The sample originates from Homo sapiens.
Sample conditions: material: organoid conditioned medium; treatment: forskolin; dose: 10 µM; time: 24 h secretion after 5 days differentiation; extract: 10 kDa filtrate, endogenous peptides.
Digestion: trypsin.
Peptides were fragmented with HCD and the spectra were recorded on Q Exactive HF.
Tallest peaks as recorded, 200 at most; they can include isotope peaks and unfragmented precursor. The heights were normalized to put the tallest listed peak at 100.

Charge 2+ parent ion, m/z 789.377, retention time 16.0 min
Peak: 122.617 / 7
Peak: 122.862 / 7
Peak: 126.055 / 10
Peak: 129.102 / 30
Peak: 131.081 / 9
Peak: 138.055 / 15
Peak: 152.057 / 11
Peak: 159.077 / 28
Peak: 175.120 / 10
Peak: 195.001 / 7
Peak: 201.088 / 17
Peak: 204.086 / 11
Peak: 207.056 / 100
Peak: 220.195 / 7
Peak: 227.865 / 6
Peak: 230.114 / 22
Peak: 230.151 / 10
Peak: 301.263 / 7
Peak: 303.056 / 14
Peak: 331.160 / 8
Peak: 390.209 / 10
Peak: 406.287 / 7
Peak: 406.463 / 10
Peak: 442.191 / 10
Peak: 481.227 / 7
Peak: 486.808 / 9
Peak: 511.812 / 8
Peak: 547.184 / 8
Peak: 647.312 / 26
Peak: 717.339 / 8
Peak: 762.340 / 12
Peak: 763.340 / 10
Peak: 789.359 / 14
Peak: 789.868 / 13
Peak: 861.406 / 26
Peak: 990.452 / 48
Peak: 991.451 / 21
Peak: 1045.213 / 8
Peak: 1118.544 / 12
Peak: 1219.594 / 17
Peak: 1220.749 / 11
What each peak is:
m/z 175.120: y1
m/z 390.209: y3
m/z 647.312: y5
m/z 762.340: y6
m/z 861.406: y7
m/z 990.452: y8
m/z 1118.544: y9
m/z 1219.594: y10
m/z 159.077: b2
m/z 230.114: b3
m/z 717.339: b7
m/z 442.191: b5-18
m/z 131.081: a2
m/z 201.088: int. AE
m/z 230.151: int. TK
m/z 763.340: y6 isotope
m/z 991.451: y8 isotope
Best match: SAAETKEVDQESQR
Match confidence: very strong, 99%
Close rivals: -
PTMs: none
Formula: C62H104N20O28
Calculated monoisotopic mass: 1576.7329 Da
Intensity explained: 47%
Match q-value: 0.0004
From protein: Beta-1,3-galactosyltransferase 5 (B3GALT5, Q9Y2C3)
Protein positions: 102-115
Taxon: Homo sapiens
Cleavage: one end was not made by the enzyme
Stretches of unproven order: S1-A2, Q10-E11, S12-Q13